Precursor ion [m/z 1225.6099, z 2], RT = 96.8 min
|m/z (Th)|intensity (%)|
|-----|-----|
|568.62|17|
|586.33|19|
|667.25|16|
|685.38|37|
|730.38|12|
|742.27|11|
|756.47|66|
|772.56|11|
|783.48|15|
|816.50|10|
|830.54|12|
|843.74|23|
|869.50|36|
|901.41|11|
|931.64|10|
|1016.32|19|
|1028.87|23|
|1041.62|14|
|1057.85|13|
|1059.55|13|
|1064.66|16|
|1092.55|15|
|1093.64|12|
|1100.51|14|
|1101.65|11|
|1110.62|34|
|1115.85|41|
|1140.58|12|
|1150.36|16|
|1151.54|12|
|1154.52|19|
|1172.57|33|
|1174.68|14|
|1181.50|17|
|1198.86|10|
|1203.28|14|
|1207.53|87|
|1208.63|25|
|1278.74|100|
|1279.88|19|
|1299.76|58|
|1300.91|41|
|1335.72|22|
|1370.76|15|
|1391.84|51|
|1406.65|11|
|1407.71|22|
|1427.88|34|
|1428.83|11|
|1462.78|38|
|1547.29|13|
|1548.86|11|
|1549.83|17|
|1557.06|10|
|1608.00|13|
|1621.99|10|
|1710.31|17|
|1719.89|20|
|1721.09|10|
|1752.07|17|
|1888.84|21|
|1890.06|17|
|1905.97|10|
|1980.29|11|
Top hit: AAAAWLDDSSAIYSNAANILGVEK, 99%
Mods: none
Molecular formula: C108H168N28O37
Share of listed intensity explained: 36%
Protein: Outer membrane protein P1 (MXAN_7040, Q1CWS0)
Residues: 36-59
Taxon: Myxococcus xanthus
Measured neutral mass: 2449.205 Da
Assignments: y7 (772.56); y8 (843.74); y10 (1028.87); y11 (1115.85); y12 (1278.74); y13 (1391.84); y14 (1462.78); y15 (1549.83); y17 (1752.07); y19 (1980.29); b9 (901.41); b11 (1059.55); b12 (1172.57); b13 (1335.72); b16 (1608.00); b19 (1905.97); b11-H2O (1041.62); b19-NH3 (1888.84); b12-H2O or y22++ (1154.52); y12 13C (1279.88)

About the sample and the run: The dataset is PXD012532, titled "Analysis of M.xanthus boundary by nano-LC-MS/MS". Species: Myxococcus xanthus DK 1622. Proteomics of Myxococcus xanthus colony boundaries formed between wild-type DK1622 and the incompatible immunity mutant ΔMXAN_0049 on agar plates. Cells from the boundary zone are compared with cells from non-boundary interaction zones (DK1622 against DK1622 and ΔMXAN_0049 against ΔMXAN_0049), with three biological replicates each. Proteolysis: trypsin. Mass spectrometer: LTQ Orbitrap Velos. Fragmentation method: CID. The fragment scans are low resolution (about ±0.5 m/z).